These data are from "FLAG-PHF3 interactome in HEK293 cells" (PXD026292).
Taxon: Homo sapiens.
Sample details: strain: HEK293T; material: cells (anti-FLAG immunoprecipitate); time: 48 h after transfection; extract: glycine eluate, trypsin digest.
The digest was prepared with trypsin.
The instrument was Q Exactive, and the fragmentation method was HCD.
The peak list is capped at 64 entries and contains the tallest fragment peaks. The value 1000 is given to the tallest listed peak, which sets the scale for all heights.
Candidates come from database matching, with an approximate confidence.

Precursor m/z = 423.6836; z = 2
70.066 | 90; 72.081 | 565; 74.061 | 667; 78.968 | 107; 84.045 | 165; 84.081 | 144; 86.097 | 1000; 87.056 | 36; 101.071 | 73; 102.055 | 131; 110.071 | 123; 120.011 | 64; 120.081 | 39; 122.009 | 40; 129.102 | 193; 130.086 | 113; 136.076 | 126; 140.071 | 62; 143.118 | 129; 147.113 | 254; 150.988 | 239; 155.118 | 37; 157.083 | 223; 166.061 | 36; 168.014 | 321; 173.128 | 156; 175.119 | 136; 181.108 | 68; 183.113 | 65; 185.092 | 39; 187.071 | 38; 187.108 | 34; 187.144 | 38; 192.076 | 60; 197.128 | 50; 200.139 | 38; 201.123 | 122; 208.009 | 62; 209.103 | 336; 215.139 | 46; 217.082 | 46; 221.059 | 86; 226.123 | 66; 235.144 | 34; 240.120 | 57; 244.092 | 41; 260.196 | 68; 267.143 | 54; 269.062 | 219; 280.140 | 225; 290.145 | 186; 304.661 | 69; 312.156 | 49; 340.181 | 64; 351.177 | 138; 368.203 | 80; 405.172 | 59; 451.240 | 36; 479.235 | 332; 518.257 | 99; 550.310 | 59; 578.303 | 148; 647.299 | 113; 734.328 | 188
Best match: AHAAQVTC[+45.9877]
P(correct): 98%
Could also be: none close
Mods: methylthio (MMTS) blocking on C8 | Molecular formula: C33H55N11O11S2 | Precursor mass error: +0.3 ppm | Bonds covered: 6 of 7 | Protein match: Methylosome protein WDR77 (WDR77, Q9BQA1) | Location: 165-172 | Taxon: Homo sapiens | Specificity: one end was not made by the enzyme | Order taken from the database: A1-H2
Marked peaks: imm(V) at 72.081, imm(T) at 74.061, imm(Q-NH3) at 84.045, imm(Q) at 101.071, imm(H) at 110.071, y1 at 168.014, a2 at 181.108, b2 at 209.103, b5++ at 240.120, y2 at 269.062, b3 at 280.140, b7++ at 340.181, b4 at 351.177, a5 at 451.240, b5 at 479.235, a6 at 550.310, b6 at 578.303